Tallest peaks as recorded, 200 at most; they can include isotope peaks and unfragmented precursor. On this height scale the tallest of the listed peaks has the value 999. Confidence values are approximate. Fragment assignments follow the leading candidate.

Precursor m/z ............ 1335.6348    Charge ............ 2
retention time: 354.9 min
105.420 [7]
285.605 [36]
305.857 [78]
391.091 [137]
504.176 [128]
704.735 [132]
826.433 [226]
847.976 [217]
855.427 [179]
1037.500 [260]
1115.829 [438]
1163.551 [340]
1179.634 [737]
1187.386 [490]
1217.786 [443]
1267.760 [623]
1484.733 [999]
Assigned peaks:
ion	m/z
y6	826.433
y12	1484.733
b3 +DC[+57.0215]D	391.091
b4 +L	504.176
Rank 1: DC[+57.0215]DLVSSVFYPAVFDEYQQFLK
P(correct): 60%
Measured neutral mass: 2669.255 Da

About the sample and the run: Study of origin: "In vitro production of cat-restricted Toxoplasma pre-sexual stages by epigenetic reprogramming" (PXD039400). Organisms in this study: Homo sapiens and Toxoplasma gondii RH. The study tests whether the transcription factors AP2XII-1 and AP2XI-2 repress merozoite genes in Toxoplasma tachyzoites. Human fibroblasts were infected with an RH strain in which both factors carry auxin-inducible degrons. The cells were treated with indole-3-acetic acid for 24, 32 or 48 h or mock-treated, and whole-proteome changes were measured in three biological replicates per condition. Protein cleavage by trypsin. Spectra were acquired on Q Exactive HF.